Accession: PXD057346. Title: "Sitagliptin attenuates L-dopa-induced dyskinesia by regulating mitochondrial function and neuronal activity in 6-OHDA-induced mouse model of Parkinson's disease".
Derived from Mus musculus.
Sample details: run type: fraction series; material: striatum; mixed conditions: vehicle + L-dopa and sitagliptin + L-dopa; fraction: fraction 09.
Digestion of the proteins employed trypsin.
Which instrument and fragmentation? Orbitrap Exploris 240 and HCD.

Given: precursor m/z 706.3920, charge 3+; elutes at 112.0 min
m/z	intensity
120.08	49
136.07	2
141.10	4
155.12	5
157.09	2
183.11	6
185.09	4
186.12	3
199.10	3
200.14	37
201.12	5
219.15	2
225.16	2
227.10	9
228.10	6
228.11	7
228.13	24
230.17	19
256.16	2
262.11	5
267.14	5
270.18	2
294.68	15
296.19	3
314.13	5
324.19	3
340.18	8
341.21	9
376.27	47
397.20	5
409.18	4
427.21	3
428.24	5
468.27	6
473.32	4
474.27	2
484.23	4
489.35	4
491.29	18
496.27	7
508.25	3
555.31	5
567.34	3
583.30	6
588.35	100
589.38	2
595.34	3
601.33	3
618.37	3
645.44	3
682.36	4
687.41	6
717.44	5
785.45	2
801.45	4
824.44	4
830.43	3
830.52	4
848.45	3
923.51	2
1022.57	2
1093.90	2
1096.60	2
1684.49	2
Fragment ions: 120.08 imm. F, 157.09 internal GV, 183.11 internal IS-H2O, 185.09 internal SP, 199.10 internal PE-CO, 200.14 a2, 201.12 internal IS, 227.10 internal PE, 228.13 b2, 230.17 tag ion, 256.16 internal GVV, 262.11 internal FN, 270.18 internal LGV, 294.68 y3^2, 314.13 internal SPE, 324.19 b3-NH3, 340.18 internal PEL, 341.21 b3, 376.27 y1, 397.20 internal PELG, 409.18 internal FFN, 427.21 internal ISPE, 428.24 b4, 474.27 y2-NH3, 491.29 y2, 496.27 internal PELGV, 508.25 internal VFFN, 588.35 y3, 595.34 internal PELGVV, 687.41 y4, 801.45 y5, 824.44 b8, 923.51 b9, 1022.57 b10
Peptide: NLISPELGVVFFNVPDK[TMT6plex], probability 0.99
Modifications: a TMT 6/10/11-plex tag on K17 | Intensity explained: 80% | Bond coverage: 11 of 16 | Protein: Microtubule-associated protein 1A (Map1a, Q9QYR6) | Position in protein: 126-142 | Observed mass: 2116.154 Da